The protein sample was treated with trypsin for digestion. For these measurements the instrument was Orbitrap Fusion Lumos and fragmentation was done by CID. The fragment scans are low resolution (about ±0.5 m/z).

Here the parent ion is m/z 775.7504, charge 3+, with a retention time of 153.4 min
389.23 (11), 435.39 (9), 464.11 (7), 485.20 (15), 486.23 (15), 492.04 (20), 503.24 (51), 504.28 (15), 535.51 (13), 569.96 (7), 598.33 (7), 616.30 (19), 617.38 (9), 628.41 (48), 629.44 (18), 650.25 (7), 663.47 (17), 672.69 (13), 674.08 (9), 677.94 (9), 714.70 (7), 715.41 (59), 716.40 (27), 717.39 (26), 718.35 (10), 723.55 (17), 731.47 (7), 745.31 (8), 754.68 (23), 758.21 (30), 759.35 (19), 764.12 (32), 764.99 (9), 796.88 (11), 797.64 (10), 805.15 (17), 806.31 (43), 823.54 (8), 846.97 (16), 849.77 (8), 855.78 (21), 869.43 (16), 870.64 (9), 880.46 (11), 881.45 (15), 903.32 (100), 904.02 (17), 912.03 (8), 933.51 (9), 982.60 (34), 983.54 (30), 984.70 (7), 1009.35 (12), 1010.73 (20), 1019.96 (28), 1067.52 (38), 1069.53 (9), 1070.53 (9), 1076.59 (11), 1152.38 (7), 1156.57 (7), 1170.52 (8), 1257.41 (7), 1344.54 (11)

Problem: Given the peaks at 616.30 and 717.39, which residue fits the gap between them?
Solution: Between the peaks lies a gap of 101.09, matching threonine (T), for which the residue mass is 101.05.

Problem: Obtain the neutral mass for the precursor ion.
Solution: (m/z − 1.00728) × 3 = 2324.229 Da.

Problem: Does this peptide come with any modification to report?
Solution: Yes - a TMT 6/10/11-plex tag on the N-terminus and carbamidomethylation on C11.

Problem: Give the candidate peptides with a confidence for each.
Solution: [TMT6plex]-IATISPGISSC[Carbamidomethyl]EYTLNTLR [high]

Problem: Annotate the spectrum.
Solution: y3 = 389.23, y4-H2O = 485.20, y4-NH3 = 486.23, y4 = 503.24, y4 isotope = 504.28, b9++ = 535.51, b10-H2O++ = 569.96, y5-H2O = 598.33, y5 = 616.30, y5 isotope = 617.38, b4 = 628.41, b4 isotope = 629.44, y11-H2O++ = 663.47, b5 = 715.41, b5 isotope = 716.40, y6 = 717.39, y6 isotope = 718.35, b12++ = 723.55, b13++ = 805.15, y14++ = 806.31, b7 = 869.43, y7 = 880.46, b15++ = 912.03, b8 = 982.60, b17-H2O++ = 1010.73, b17++ = 1019.96, b9 = 1069.53, b10 = 1156.57

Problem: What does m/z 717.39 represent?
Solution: Assignment for m/z 717.39: y6, i.e. the last 6 residues (TLNTLR), charge 1+.

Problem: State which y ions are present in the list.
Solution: y3, y4, y5, y6, y7 and y14.